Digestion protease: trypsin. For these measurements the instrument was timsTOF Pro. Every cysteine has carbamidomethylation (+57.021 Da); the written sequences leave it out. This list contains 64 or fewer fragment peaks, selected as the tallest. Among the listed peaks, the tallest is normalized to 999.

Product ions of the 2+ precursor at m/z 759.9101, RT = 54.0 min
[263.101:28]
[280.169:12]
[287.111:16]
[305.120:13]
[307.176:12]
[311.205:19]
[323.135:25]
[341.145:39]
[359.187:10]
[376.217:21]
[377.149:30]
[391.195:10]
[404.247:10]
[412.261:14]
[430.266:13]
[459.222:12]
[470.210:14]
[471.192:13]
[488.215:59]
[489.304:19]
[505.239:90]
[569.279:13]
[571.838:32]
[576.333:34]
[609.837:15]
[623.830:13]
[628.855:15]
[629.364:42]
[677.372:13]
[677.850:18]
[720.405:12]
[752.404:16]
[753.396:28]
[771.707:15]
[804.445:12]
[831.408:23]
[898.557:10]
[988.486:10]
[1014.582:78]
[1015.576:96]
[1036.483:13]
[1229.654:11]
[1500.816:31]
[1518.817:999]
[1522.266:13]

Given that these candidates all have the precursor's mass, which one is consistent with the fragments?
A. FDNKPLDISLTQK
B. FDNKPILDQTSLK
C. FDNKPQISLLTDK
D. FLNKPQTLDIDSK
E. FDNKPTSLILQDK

The answer is A. Looking at matched b and y ions, we get 10 for A, 8 for B, 6 for C, 0 for D and 6 for E.

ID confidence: 99%
Interpreted peaks: 263.101 (b2), 359.187 (y3-NH3), 376.217 (y3), 377.149 (b3), 488.215 (b4-NH3), 489.304 (y4), 505.239 (b4), 571.838 (y10^2), 576.333 (y5), 628.855 (y11^2), 677.372 (y12-H2O^2), 677.850 (b12-H2O^2), 804.445 (y7), 1014.582 (y9), 1015.576 (y9+i), 1518.817 (p)